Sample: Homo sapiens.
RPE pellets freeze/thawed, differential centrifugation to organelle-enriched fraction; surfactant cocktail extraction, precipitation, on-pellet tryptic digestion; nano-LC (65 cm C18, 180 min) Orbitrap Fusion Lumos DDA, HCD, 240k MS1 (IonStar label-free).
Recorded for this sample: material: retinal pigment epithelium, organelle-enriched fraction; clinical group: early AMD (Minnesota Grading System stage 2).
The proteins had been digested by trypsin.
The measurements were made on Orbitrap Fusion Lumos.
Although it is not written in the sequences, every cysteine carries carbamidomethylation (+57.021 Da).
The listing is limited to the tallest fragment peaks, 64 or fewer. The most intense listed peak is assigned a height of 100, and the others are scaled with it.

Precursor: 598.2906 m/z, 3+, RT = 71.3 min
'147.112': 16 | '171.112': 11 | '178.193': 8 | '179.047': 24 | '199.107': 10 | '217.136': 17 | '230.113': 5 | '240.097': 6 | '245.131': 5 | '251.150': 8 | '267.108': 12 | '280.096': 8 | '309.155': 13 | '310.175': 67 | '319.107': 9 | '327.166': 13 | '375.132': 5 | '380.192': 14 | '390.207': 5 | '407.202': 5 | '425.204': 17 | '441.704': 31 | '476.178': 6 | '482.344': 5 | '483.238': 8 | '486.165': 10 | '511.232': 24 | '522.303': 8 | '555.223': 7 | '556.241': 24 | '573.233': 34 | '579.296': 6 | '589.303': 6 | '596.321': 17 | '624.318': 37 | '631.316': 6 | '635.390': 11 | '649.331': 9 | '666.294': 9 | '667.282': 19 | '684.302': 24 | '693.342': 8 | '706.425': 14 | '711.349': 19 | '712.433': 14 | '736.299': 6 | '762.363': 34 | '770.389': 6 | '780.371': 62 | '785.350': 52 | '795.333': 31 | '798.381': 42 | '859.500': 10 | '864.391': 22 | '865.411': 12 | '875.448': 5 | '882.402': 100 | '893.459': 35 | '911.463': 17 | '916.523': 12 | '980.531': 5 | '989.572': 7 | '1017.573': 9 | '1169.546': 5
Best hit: MLEHLSSLPTQMDYK
Certainty: 99%
Chemical formula: C78H125N19O25S2; Precursor mass error: -2.0 ppm; Matched intensity: 74%; Bond coverage: 12 of 14; Source protein: Signal peptidase complex subunit 1 (SPCS1, Q9Y6A9); Residues: 68-82; Organism: Homo sapiens; Observed mass: 1791.850 Da; Specificity: one end was not made by the enzyme
Interpreted peaks:
y1: 147.112
internal-PT-CO: 171.112
internal-PT: 199.107
a2: 217.136
internal-TQ: 230.113
b2: 245.131
internal-HL: 251.150
internal-EH: 267.108
internal-PTQ-H2O: 309.155
y2: 310.175
internal-PTQ: 327.166
internal-QMD: 375.132
internal-LEH: 380.192
y3: 425.204
y7 2+: 441.704
internal-TQMD: 476.178
a4: 483.238
b4: 511.232
y4: 556.241
internal-PTQMD: 573.233
a5: 596.321
b5: 624.318
y5-H2O: 666.294
y5-NH3: 667.282
y5: 684.302
b6-H2O: 693.342
b6: 711.349
internal-PTQMDY: 736.299
a7: 770.389
b7-H2O: 780.371
y6: 785.350
b7: 798.381
y7-H2O: 864.391
y7: 882.402
b8-H2O: 893.459
b8: 911.463
y10: 1169.546